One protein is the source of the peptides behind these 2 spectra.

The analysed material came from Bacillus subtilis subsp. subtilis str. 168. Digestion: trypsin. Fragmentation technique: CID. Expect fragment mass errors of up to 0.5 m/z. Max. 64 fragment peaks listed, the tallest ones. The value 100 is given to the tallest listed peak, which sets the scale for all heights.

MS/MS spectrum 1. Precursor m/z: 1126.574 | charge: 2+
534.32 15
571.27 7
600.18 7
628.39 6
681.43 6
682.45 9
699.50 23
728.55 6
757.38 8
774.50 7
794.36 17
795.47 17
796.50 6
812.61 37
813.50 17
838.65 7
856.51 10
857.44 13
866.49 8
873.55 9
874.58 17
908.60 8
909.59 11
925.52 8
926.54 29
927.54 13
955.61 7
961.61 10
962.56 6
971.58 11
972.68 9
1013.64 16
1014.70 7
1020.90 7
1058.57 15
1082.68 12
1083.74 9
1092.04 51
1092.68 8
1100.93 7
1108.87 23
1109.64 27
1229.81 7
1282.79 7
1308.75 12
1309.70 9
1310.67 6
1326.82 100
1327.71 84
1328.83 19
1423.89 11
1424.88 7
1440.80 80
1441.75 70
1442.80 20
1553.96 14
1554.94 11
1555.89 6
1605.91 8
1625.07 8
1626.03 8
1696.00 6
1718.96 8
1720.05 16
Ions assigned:
1326.82  y14
1327.71  y14 iso1
1440.80  y15
1441.75  y15 iso1
812.61  b8
926.54  b9
699.50  b7
794.36  b8-18
813.50  b8 iso1
1058.57  y11
534.32  y5
1553.96  y16
927.54  b9 iso1
857.44  y8
1308.75  y14-18
909.59  b9-17
971.58  y10
1554.94  y16 iso1
682.45  b7-17
972.68  y10 iso1
1309.70  y14-18 iso1
1718.96  b18
1625.07  y17
1626.03  y17 iso1
1605.91  b17
908.60  b9-18
1020.90  y21^2+
1229.81  y13
681.43  b7-18
1696.00  y18
628.39  b6
Plausible peptides: {"VIQTDAAINPGNSGGPLLNTDGK": "99%"}

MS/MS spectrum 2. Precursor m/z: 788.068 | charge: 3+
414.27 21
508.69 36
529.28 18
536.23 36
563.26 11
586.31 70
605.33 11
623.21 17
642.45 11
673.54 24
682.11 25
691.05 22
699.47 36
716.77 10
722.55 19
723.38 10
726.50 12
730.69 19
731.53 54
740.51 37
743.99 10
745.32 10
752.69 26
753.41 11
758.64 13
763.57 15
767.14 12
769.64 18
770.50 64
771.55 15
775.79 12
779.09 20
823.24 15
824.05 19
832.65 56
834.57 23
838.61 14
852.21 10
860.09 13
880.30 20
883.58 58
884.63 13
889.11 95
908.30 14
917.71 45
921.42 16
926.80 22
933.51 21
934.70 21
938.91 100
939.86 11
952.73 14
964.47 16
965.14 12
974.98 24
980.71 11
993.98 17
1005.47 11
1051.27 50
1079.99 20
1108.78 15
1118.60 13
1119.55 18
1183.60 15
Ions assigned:
889.11  b17^2+
586.31  y6
770.50  y8
883.58  y9
832.65  b16^2+
731.53  b14-18^2+
1051.27  y21^2+
917.71  b18^2+
740.51  b14^2+
699.47  y7
974.98  b19^2+
691.05  b13^2+
414.27  y4
1079.99  b21^2+
529.28  y5
1108.78  b22^2+
771.55  y8 iso1
884.63  y9 iso1
965.14  y19^2+
753.41  y8-17
Plausible peptides: {"NFGDSSDLRTGETVIAIGDPLGK": "99%"}

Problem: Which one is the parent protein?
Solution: Serine protease Do-like HtrA (htrA, O34358).

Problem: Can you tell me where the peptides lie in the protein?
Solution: NFGDSSDLRTGETVIAIGDPLGK (225-247), VIQTDAAINPGNSGGPLLNTDGK (278-300).

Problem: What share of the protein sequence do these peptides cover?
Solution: They cover 10% of the protein, 46 of its 449 residues.